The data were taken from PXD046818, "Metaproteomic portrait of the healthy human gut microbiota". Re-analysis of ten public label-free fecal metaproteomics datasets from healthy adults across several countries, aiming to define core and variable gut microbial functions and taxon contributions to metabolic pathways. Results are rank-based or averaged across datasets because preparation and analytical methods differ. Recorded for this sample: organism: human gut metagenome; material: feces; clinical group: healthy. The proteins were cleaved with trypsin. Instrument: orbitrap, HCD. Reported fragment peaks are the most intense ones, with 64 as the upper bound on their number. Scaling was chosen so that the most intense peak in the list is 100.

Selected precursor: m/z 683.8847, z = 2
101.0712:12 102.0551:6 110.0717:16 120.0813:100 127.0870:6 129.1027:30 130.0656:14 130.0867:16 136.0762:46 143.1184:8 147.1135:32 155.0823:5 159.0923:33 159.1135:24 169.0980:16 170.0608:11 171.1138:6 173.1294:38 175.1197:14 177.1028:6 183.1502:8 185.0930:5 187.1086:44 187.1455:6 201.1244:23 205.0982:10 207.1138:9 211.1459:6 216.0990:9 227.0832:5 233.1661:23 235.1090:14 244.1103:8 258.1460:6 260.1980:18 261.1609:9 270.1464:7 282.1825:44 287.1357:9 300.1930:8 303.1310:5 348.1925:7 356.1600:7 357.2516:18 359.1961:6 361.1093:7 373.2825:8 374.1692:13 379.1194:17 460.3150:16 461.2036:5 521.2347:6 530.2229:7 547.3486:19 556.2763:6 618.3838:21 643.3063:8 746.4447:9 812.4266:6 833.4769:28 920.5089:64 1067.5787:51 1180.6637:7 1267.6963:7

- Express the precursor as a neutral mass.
  Result 1365.755 Da; calc: (m/z − 1.00728) × 2.

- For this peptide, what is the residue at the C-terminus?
  K, that is, lysine.

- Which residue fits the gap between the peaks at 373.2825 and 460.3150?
  Delta = 87.0325; match: serine (S) (residue mass 87.0320).

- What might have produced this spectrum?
  VSIFSSQASSLIK, probability 99%

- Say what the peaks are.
  147.1135 y1 +K, 260.1980 y2 +I, 373.2825 y3 +L, 460.3150 y4 +S, 547.3486 y5 +S, 618.3838 y6 +A, 746.4447 y7 +Q, 833.4769 y8 +S, 920.5089 y9 +S, 1067.5787 y10 +F, 1180.6637 y11 +I, 1267.6963 y12 +S, 187.1086 b2 +VS, 300.1930 b3 +I, 129.1027 y1-H2O, 130.0867 y1-NH3, 169.0980 b2-H2O, 282.1825 b3-H2O, 159.1135 a2, 173.1294 int. SI-CO, 201.1244 int. SI, 207.1138 int. FS-CO, 216.0990 int. SQ, 233.1661 int. IF-CO, 235.1090 int. FS, 261.1609 int. IF, 287.1357 int. SQA, 303.1310 int. SSQ, 348.1925 int. SIF, 359.1961 int. ASSL, 374.1692 int. SSQA, 101.0712 imm. Q, 120.0813 imm. F

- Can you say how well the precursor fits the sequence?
  Calculated m/z 683.8825 implies an error of +3.3 ppm.